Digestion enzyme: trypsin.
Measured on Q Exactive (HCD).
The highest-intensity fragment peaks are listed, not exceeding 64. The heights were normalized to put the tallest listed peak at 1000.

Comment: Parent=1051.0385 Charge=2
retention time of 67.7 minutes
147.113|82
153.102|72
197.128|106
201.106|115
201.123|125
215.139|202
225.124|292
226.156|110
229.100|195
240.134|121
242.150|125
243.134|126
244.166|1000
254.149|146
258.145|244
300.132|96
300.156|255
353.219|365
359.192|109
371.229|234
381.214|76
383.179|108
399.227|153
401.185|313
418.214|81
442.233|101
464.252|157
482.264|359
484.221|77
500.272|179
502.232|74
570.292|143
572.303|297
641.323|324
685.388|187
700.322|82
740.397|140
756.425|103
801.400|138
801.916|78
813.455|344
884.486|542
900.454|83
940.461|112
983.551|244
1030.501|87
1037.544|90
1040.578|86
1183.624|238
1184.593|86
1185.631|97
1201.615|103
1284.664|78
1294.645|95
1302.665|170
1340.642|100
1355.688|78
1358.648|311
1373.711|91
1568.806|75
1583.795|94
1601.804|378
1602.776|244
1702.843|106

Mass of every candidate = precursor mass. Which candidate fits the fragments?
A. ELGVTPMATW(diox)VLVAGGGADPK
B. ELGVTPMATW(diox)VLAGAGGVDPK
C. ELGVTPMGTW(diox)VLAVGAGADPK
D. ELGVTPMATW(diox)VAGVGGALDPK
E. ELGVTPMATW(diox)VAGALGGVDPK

E (ELGVTPMATW(diox)VAGALGGVDPK). The counts of b and y ions that match are 16 for A, 17 for B, 11 for C, 18 for D and 20 for E.

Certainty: 90%
What each peak is:
y1	147.113
PM-CO internal	201.106
VT internal	201.123
a2	215.139
b2-H2O	225.124
y2-H2O	226.156
PM internal	229.100
GVT-H2O internal	240.134
GAL internal	242.150
b2	243.134
y2	244.166
GVT internal	258.145
b3	300.156
y3	359.192
a4	371.229
b4-H2O	381.214
b4	399.227
TPMA internal	401.185
b5-H2O	482.264
b5	500.272
y6	572.303
y7	685.388
y8	756.425
y16++	801.400
y9	813.455
y10	884.486
b9	900.454
y11	983.551
y12-H2O	1183.624
y12-NH3	1184.593
y12	1201.615
y13-H2O	1284.664
y13	1302.665
y14-H2O	1355.688
y14	1373.711
y16-H2O	1583.795
y16	1601.804
y17	1702.843